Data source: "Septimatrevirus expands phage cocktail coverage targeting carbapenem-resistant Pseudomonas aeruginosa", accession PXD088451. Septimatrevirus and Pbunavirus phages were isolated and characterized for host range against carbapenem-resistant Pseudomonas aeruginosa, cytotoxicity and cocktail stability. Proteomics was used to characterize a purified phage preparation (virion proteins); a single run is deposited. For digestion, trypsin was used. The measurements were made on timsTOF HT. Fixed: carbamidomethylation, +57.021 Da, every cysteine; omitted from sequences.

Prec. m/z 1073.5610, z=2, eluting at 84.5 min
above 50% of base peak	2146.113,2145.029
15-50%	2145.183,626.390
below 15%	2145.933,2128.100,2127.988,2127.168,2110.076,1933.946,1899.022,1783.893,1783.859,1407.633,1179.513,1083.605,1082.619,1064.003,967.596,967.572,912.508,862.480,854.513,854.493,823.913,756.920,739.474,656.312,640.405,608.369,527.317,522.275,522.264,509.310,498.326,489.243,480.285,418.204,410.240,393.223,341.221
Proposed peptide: VLQSVVIDLDGDEQLEFAR
Estimated confidence: almost certain
Explained intensity: 32% | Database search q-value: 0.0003 | Precursor neutral mass: 2145.107 Da | Stretches of unproven order: V1-L2, S4-V5, G11-L15, F17-R19
Peak labels: b6+ (626.390), b7+ (739.474), b5-H2O+ (509.310), b5+ (527.317), y12+ (1407.633), y3+ (393.223), b4-H2O+ (410.240), b8+ (854.493), y17+ (1933.946), y4+ (522.264), b10+ (1082.619), b6-H2O+ (608.369), b3+ (341.221), y10+ (1179.513), b9+ (967.572)